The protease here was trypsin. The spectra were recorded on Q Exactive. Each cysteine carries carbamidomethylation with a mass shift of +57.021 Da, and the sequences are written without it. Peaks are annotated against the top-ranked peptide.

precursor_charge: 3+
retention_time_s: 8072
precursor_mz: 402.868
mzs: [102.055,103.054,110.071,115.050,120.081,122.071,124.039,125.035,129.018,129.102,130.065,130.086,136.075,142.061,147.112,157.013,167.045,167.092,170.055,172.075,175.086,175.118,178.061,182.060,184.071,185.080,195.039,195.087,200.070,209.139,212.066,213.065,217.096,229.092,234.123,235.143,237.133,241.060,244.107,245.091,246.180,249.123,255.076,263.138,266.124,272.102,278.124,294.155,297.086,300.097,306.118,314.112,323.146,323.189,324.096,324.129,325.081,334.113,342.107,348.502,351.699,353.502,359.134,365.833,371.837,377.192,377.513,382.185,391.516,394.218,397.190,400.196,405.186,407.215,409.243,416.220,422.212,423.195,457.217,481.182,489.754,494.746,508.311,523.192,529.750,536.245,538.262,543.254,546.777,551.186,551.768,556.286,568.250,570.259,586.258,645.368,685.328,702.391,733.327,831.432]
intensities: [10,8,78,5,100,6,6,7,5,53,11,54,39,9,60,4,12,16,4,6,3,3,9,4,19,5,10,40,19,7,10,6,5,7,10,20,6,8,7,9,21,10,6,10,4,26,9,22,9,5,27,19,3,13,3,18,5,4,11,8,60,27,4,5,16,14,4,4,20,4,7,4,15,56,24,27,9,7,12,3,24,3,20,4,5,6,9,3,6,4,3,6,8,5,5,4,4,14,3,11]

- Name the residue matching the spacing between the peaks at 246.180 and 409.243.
  Peak-to-peak difference 163.063; matches tyrosine (Y), residue mass 163.063.

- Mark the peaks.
  147.11,y1 +K
246.18,y2 +V
409.24,y3 +Y
508.31,y4 +V
645.37,y5 +H
323.19,y5++
702.39,y6 +G
351.70,y6++
831.43,y7 +E
416.22,y7++
489.75,y8++ +F
546.78,y9++ +N
229.09,b2 +NN
129.10,y1-H2O
130.09,y1-NH3
407.22,y7-H2O++
538.26,y9-NH3++
212.07,b2-NH3
359.13,b3-NH3
397.19,p-NH3+++
167.09,int GH-CO
195.09,int GH
209.14,int HV-CO
235.14,int VY-CO
237.13,int HV
263.14,int VY
294.16,int GHV
306.12,int EGH-H2O
324.13,int EGH
400.20,int HVY
423.20,int EGHV
457.22,int GHVY
102.06,Imm-E
110.07,Imm-H
120.08,Imm-F
136.08,Imm-Y

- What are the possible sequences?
  #1 NNFEGHVYVK 0.99

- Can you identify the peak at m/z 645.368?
  m/z 645.368 corresponds to y5, i.e. the last 5 residues (HVYVK), charge 1+.

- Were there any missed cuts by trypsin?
  No site was missed.

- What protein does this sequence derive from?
  Bm5274 (Bm5274, A0A0H5S905), residues 50 to 59.